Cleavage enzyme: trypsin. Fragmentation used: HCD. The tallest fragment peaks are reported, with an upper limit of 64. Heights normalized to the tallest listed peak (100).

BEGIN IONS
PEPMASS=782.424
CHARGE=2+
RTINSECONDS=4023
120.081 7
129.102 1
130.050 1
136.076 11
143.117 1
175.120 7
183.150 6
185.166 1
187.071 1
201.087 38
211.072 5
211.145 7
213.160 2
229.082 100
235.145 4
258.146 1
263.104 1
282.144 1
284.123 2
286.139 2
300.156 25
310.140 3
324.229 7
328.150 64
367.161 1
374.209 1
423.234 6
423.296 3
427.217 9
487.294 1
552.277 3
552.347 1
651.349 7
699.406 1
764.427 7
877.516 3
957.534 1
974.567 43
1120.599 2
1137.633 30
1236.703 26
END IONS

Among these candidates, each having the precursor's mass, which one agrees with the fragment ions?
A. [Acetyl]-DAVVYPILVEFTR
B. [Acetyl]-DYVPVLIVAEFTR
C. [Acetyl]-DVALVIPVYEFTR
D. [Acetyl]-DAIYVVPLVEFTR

Best fit: A

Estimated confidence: confident, 99%
Peak assignments: {"F immonium": 120.081, "a1": 130.050, "Y immonium": 136.076, "y1": 175.120, "PI-CO internal": 183.150, "LV-CO internal": 185.166, "a2": 201.087, "b2-H2O": 211.072, "PI internal": 211.145, "LV internal": 213.160, "b2": 229.082, "a3": 300.156, "b3-H2O": 310.140, "PIL internal": 324.229, "b3": 328.150, "y6-NH3 2+": 374.209, "y3": 423.234, "PILV internal": 423.296, "b4": 427.217, "YPIL internal": 487.294, "y4": 552.277, "y5": 651.349, "PILVEF internal": 699.406, "y6": 764.427, "y7": 877.516, "y8-NH3": 957.534, "y8": 974.567, "y9-NH3": 1120.599, "y9": 1137.633, "y10": 1236.703}